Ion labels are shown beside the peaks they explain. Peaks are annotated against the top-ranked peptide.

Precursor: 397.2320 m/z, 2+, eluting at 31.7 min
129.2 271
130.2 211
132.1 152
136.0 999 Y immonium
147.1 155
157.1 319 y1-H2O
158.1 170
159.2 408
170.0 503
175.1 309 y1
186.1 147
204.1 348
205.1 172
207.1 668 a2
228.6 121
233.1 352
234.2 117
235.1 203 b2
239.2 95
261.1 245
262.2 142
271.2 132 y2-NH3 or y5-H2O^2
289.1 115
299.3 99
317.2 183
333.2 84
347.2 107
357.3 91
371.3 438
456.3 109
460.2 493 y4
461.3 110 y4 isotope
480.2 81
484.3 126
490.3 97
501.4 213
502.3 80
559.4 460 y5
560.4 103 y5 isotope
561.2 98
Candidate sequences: {"AYVTALR": "85%"}
Modifications: none | Chemical formula: C36H60N10O10 | Calculated mass: 792.4494 Da | Precursor error: +0.1 ppm | Share of listed intensity explained: 41% | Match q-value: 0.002 | Neutral mass: 792.449 Da

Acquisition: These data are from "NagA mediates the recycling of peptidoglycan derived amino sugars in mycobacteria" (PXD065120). The biological source of the sample is Mycolicibacterium smegmatis. Sample conditions: material: whole cells; medium: Middlebrook 7H9; time: mid-exponential phase (OD600 0.8); genotype: wild type. Protease for the digest: trypsin. Recorded on Orbitrap Fusion. Low-resolution MS/MS; allow 0.5 m/z on fragment masses.